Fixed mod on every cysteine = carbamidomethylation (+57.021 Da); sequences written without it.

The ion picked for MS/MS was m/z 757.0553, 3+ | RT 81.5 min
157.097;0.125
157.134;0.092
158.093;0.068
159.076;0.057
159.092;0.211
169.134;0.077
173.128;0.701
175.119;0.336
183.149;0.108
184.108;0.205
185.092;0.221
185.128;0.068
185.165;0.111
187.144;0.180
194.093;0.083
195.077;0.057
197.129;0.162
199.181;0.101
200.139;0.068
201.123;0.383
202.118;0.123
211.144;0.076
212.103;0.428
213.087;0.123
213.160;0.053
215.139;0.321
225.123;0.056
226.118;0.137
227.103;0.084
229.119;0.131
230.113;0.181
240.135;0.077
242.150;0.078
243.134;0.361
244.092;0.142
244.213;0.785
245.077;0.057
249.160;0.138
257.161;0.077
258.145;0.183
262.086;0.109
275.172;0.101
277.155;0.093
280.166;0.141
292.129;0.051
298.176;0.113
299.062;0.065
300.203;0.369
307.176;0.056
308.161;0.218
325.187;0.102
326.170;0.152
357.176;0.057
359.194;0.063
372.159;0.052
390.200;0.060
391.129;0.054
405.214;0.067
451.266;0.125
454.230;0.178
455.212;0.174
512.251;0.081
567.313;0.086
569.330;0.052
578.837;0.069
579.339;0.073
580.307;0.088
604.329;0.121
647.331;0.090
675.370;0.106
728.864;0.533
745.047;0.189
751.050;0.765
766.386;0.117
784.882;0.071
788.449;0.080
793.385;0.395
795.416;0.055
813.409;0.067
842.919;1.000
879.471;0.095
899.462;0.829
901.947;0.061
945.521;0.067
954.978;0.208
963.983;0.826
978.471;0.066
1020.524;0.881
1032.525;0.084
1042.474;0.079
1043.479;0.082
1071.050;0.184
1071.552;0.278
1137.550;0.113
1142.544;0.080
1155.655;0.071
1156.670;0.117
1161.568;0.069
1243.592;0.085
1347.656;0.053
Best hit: QTIEIVEYREELWEYLR
P(correct): 0.99
Other possibilities: -
Modifications: none; Molecular formula: C104H157N25O32; Theoretical neutral mass: 2268.1426 Da; Backbone bonds with an ion: 14 of 16; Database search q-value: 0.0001; Organism: Entamoeba histolytica; Measured neutral mass: 2268.144 Da; Residues the ladder does not order: Y15-L16
Peaks accounted for: [(158.093, "y1-NH3"), (159.092, "immonium W"), (175.119, "y1"), (185.165, "int. IV-CO"), (187.144, "int. TI-CO"), (197.129, "int. TI-H2O"), (201.123, "int. VE-CO"), (202.118, "a2"), (212.103, "b2-H2O"), (213.087, "b2-NH3"), (213.160, "int. IV"), (215.139, "int. TI"), (225.123, "int. IE-H2O"), (229.119, "int. VE"), (230.113, "b2"), (243.134, "int. IE"), (249.160, "int. YL-CO"), (277.155, "int. YL"), (325.187, "b3-H2O"), (326.170, "b3-NH3"), (451.266, "y3"), (454.230, "b4-H2O"), (455.212, "b4-NH3"), (567.313, "b5-H2O"), (580.307, "y4"), (647.331, "y9++"), (728.864, "y10++"), (751.050, "precursor-H2O+++"), (766.386, "y5"), (793.385, "y11++"), (795.416, "b7-H2O"), (842.919, "y12++"), (879.471, "y6"), (899.462, "y13++"), (954.978, "y14-H2O++"), (963.983, "y14++"), (1020.524, "y15++"), (1071.050, "y16++"), (1071.552, "y16++ 13C"), (1137.550, "y8")]

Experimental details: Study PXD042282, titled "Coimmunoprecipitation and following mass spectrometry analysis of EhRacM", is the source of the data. Origin (species): Entamoeba histolytica HM-1:IMSS. The study asks which proteins bind the Rho small GTPase EhRacM, a negative regulator of macropinocytosis in Entamoeba histolytica. HA-tagged EhRacM and an empty HA vector (mock) were expressed in trophozoites, crosslinked, and immunoprecipitated with anti-HA. Three independent co-IP pairs were analysed by shotgun proteomics. Experimental condition: strain: HM-1:IMSS; material: trophozoites; genotype: empty vector (pEhEx-HA mock); treatment: DSP crosslinking; medium: BIS medium; extract: anti-HA co-immunoprecipitation eluate. The digesting enzyme was trypsin. Note that the instrument was Orbitrap Fusion Lumos.